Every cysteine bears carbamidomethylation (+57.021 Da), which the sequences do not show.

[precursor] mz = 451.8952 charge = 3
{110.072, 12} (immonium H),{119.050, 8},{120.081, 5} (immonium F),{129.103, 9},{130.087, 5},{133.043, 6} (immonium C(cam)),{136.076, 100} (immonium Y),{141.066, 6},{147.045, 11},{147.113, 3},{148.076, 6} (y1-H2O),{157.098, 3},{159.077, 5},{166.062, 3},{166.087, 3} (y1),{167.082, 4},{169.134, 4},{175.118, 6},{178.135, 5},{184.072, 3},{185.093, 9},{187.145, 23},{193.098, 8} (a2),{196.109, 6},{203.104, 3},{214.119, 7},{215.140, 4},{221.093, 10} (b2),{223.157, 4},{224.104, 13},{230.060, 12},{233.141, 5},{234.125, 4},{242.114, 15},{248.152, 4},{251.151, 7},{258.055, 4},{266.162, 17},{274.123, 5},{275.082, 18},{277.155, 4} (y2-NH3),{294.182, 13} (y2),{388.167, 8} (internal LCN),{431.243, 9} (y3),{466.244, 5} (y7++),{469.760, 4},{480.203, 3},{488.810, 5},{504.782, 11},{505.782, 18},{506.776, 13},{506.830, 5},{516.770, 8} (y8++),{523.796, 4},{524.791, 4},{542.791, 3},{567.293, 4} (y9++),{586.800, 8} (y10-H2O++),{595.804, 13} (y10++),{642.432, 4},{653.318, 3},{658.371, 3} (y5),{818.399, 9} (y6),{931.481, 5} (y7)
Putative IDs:
  YGTTLCNLHKF | high, 99%
Mods: only the fixed ones | Elemental formula: C61H92N16O17S | Theoretical neutral mass: 1352.6547 Da | Precursor error: +6.7 ppm | Share of listed intensity explained: 44% | Bonds covered: 9 of 10 | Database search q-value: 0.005 | From protein: DUF19 domain-containing protein (MGAL_10B086064, A0A8B6DBC4) | Residues: 184-194 | Protein's organism: Mytilus galloprovincialis | Neutral mass: 1352.664 Da

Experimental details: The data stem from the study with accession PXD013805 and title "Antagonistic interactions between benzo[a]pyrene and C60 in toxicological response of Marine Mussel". The sample derives from Mytilus galloprovincialis. Experimental condition: material: digestive gland. Peptides were generated by digestion with trypsin. Instrument used: LTQ Orbitrap Velos.